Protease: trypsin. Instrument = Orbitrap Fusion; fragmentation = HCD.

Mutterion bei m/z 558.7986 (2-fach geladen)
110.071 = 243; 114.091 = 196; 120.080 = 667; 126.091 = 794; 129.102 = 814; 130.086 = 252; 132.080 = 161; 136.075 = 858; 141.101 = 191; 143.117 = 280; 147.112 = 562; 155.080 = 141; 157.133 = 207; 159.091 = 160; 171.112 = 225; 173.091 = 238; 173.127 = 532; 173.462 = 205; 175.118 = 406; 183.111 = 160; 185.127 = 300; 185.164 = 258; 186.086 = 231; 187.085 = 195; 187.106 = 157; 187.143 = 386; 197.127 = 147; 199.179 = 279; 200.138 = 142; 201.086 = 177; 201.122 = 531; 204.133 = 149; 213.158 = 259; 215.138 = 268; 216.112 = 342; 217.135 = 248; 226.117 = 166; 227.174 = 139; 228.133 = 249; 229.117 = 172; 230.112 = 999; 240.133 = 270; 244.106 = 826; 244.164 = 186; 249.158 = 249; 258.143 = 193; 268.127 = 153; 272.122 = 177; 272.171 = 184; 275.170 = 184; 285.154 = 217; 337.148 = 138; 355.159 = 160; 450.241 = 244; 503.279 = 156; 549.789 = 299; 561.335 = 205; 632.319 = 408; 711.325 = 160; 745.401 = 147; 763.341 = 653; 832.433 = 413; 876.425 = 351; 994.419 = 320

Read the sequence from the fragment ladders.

The neutral mass calculated from the precursor m/z 558.7986 and charge 2+ is 1115.583 Da.

Reading the y ions from the C-terminus, with water plus a proton (19.018) as the start:
y1 147.112: +128.094 = K
y2 275.170: +128.058 = Q
y4 503.279: +228.109 = a gap that fits D + L/I, or E + V, or M + P (order open)
y5 632.319: +129.040 = E
y6 745.401: +113.082 = L/I
y7 832.433: +87.032 = S
Interval from the last y ion to the full peptide (MH+): 284.16 = a gap that fits Q + R (order open)

Reading the b ions from the N-terminus, with a proton (1.007) as the start:
b2 186.086: +185.079 = a gap that fits A + N, or G + Q (order open)
b3 285.154: +99.068 = V

That gives [185.079 Da]VSLE[228.109 Da]QK; these steps do not settle the rest. L stands for leucine or isoleucine, which have the same mass.

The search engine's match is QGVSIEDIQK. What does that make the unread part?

185.079 = QG (calculated 185.080)
228.109 = DI (calculated 228.111)
The whole peptide comes to 1115.582 Da, against 1115.583 measured.

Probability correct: 0.99
Explained peaks: 129.102 -> y1-H2O, 147.112 -> y1, 832.433 -> y7, 632.319 -> y5, 549.789 -> parent-H2O(2+), 130.086 -> y1-NH3, 186.086 -> b2, 285.154 -> b3, 258.143 -> y2-NH3, 275.170 -> y2, 355.159 -> b4-NH3, 711.325 -> b7-H2O, 503.279 -> y4, 268.127 -> b3-NH3, 745.401 -> y6